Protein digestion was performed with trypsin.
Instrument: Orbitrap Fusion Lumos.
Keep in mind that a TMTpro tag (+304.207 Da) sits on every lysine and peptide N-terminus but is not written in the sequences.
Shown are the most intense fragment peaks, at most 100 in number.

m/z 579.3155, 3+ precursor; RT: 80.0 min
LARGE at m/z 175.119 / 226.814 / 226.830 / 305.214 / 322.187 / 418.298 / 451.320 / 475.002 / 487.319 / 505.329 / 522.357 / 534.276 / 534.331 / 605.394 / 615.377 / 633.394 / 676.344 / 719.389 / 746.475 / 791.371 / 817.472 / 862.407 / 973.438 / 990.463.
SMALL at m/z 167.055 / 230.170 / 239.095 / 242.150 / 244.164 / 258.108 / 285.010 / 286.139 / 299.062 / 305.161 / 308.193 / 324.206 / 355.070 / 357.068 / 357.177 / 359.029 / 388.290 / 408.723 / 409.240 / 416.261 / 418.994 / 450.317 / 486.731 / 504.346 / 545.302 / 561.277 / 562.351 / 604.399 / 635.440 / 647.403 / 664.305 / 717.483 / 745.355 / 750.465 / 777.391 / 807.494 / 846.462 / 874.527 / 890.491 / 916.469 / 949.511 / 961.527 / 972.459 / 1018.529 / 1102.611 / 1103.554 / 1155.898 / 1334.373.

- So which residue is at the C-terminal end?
  Arginine [R].

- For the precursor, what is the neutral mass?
  That works out to 1734.925 Da: (m/z − 1.00728) × 3.

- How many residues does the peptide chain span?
  Peptide length = 12 residues.

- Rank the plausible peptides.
  LSQLQADMEQLR (99%)

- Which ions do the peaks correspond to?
  175.119 y1; 242.150 internal QL; 258.108 internal EQ; 305.214 whole tag; 416.261 y3; 418.298 b1; 486.731 y8-H2O++; 487.319 b2-H2O; 505.329 b2; 545.302 y4; 605.394 a3; 615.377 b3-H2O; 633.394 b3; 676.344 y5; 746.475 b4; 791.371 y6; 862.407 y7; 874.527 b5; 972.459 y8-H2O; 973.438 y8-NH3; 990.463 y8; 1103.554 y9

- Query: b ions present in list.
  b1, b2, b3, b4 and b5.

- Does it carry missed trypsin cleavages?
  Missed sites: 0.

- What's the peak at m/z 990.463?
  The annotation at m/z 990.463 is y8, which stands for the last 8 residues (QADMEQLR), charge 1+.